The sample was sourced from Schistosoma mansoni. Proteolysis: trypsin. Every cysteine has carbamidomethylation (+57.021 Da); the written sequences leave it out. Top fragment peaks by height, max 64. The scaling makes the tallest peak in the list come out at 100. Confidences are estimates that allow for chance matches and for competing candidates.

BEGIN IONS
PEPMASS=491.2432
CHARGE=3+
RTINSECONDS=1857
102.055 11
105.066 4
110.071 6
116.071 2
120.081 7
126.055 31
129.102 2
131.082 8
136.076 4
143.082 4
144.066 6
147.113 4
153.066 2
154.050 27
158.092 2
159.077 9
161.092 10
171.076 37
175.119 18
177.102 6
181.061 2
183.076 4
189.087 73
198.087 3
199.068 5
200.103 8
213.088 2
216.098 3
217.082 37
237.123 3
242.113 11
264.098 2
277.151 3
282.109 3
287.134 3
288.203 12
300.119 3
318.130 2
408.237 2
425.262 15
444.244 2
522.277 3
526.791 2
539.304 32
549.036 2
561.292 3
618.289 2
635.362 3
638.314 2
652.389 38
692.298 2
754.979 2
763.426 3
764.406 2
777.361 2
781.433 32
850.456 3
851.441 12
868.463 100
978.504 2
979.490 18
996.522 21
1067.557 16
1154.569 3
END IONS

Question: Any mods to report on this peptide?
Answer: None to report.

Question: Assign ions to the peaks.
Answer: 102.055: Imm-E; 110.071: Imm-H; 131.082: internal SA-CO; 158.092: y1-NH3; 159.077: internal SA; 175.119: y1; 189.087: a2; 198.087: internal QS-H2O; 200.103: internal AQ; 216.098: internal QS; 217.082: b2; 287.134: internal SAQ; 288.203: y2; 300.119: b3-H2O; 318.130: b3; 408.237: y3-NH3; 425.262: y3; 522.277: y4-NH3; 539.304: y4; 635.362: y5-NH3; 652.389: y5; 763.426: y6-H2O; 764.406: y6-NH3; 781.433: y6; 850.456: y7-H2O; 851.441: y7-NH3; 868.463: y7; 978.504: y8-H2O; 979.490: y8-NH3; 996.522: y8; 1067.557: y9

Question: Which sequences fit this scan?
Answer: SETSAQSELNHLR
Probability: 0.99
Lower-ranked matches: none in contention

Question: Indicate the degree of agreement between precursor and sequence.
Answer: m/z calculated: 491.2427. Resulting error: +1.0 ppm.